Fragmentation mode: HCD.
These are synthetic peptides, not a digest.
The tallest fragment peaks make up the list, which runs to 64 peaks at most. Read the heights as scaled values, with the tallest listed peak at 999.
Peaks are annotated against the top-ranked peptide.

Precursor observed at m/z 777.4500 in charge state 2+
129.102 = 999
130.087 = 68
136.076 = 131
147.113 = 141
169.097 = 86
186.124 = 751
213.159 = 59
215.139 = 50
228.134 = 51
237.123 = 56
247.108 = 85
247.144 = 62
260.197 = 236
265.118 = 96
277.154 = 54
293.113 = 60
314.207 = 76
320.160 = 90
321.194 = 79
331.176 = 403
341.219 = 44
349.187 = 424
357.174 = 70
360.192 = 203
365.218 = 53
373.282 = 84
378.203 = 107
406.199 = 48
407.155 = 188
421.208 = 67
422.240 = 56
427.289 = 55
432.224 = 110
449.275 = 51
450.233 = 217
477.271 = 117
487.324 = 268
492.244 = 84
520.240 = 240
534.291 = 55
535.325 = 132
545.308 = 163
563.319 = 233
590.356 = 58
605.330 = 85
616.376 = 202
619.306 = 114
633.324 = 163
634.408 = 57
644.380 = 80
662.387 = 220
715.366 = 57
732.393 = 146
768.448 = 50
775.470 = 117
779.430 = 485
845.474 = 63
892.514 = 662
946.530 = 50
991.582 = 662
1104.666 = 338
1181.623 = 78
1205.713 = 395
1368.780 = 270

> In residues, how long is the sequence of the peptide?
13 amino acid residues.

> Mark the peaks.
129.102 is y1-H2O | 130.087 is y1-NH3 | 136.076 is Y immonium | 147.113 is y1 | 169.097 is b2-NH3 | 186.124 is b2 | 213.159 is LV internal | 215.139 is TL internal | 228.134 is NI internal | 237.123 is YT-CO internal | 247.108 is YT-H2O internal | 260.197 is y2 | 265.118 is YT internal | 277.154 is IY internal | 293.113 is YE internal | 314.207 is TLV internal | 321.194 is a3 | 331.176 is b3-H2O | 341.219 is NIL internal | 349.187 is b3 | 357.174 is ENI internal | 360.192 is YTL-H2O internal | 373.282 is y3 | 378.203 is YTL internal | 406.199 is IYE internal | 407.155 is YEN internal | 422.240 is a4 | 427.289 is TLVI internal | 432.224 is b4-H2O | 450.233 is b4 | 477.271 is YTLV internal | 487.324 is y4 | 520.240 is IYEN internal | 534.291 is b9^2 | 535.325 is a5 | 545.308 is b5-H2O | 563.319 is b5 | 644.380 is b6-H2O | 662.387 is b6 | 768.448 is prec-H2O^2 | 775.470 is b7 | 779.430 is y6 | 892.514 is y7 | 991.582 is y8 | 1104.666 is y9 | 1181.623 is b10 | 1205.713 is y10 | 1368.780 is y11

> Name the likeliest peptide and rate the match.
GKYTLVIYENILK
Confidence in the match: secure
Next best: n/a

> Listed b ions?
b2, b3, b4, b5, b6, b7, b9 and b10.

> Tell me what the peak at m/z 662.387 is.
That's b6 at m/z 662.387, in other words the first 6 residues (GKYTLV), charge 1+.

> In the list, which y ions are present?
y1, y2, y3, y4, y6, y7, y8, y9, y10 and y11.

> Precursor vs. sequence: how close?
The calculated value is m/z 777.4505, and the resulting error is -0.7 ppm.